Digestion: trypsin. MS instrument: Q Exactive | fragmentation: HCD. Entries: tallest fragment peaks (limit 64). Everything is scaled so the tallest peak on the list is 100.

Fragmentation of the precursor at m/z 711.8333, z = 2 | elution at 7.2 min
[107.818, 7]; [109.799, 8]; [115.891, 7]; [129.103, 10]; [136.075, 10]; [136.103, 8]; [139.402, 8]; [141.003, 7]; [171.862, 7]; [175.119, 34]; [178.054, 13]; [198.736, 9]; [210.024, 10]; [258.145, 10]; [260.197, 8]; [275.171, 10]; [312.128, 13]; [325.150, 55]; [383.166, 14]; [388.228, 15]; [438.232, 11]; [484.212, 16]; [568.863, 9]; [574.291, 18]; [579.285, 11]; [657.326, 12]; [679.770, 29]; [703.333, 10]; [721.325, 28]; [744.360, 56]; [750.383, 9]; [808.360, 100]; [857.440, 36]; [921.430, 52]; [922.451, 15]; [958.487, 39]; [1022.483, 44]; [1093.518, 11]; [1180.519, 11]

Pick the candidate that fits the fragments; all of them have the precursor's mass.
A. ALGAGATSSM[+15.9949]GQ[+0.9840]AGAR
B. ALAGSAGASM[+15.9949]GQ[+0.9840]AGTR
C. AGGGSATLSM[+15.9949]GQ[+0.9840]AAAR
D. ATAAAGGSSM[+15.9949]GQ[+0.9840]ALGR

(C)

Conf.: confident, 98%
Fragment assignments:
* 175.119 = y1+
* 312.128 = b5-H2O+
* 383.166 = b6-H2O+
* 388.228 = y4+
* 484.212 = b7-H2O+
* 574.291 = y6+
* 657.326 = y7-CH4SO+
* 703.333 = p-NH3++
* 721.325 = y7+
* 744.360 = y8-CH4SO+
* 808.360 = y8+
* 857.440 = y9-CH4SO+
* 921.430 = y9+
* 958.487 = y10-CH4SO+
* 1022.483 = y10+
* 1093.518 = y11+